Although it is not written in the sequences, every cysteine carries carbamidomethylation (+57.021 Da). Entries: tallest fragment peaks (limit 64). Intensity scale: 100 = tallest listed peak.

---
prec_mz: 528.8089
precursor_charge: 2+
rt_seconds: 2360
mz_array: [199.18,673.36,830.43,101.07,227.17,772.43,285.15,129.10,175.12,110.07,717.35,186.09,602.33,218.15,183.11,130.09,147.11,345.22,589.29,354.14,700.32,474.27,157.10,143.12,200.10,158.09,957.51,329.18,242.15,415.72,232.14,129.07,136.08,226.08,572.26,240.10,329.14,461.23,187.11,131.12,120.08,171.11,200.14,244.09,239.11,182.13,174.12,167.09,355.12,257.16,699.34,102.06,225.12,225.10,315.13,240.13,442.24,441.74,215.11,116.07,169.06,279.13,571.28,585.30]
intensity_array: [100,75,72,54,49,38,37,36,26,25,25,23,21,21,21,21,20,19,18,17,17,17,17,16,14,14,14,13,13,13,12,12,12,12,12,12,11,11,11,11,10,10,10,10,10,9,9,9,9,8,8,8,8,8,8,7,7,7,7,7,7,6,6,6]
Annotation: {"101.07": "imm Q", "102.06": "imm E", "129.10": "y1-H2O", "130.09": "y1-NH3", "147.11": "y1", "199.18": "a2", "200.14": "y2-H2O", "218.15": "y2", "227.17": "b2", "315.13": "int(NEA)", "329.18": "y3-H2O", "415.72": "y7 2+", "461.23": "y4", "571.28": "y5-H2O", "572.26": "y5-NH3", "589.29": "y5", "699.34": "y6-H2O", "700.32": "y6-NH3", "717.35": "y6", "830.43": "y7"}
ID: LLLQQNEAK
Reliability: very likely
Molecular formula: C46H81N13O15
Matched intensity: 44%
Bond coverage: 6 of 8
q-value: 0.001
Source protein: Kinesin-like protein (Bma-unc-116, A0A0H5S9P3)
Order not shown by the fragments: N6-E7
Further peaks fit a co-eluting peptide: VGQVAQELGR [z=2] - b2 157.10, y1 175.12, y2 232.14, b3 285.15, y3 345.22, y4 474.27, y5 602.33, y6 673.36, y7 772.43, y9 957.51

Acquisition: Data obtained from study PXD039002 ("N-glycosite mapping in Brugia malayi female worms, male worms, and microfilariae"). The biological source of the sample is Brugia malayi. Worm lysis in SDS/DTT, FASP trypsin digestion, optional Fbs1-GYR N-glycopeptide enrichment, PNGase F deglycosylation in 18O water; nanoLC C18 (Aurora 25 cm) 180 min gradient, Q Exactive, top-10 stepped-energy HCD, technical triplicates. Recorded for this sample: material: microfilariae; time: microfilariae; treatment: PNGase F deglycosylation in 18O water; extract: total tryptic peptides (no enrichment). Cleaved with trypsin. Recorded with HCD fragmentation (instrument: Q Exactive).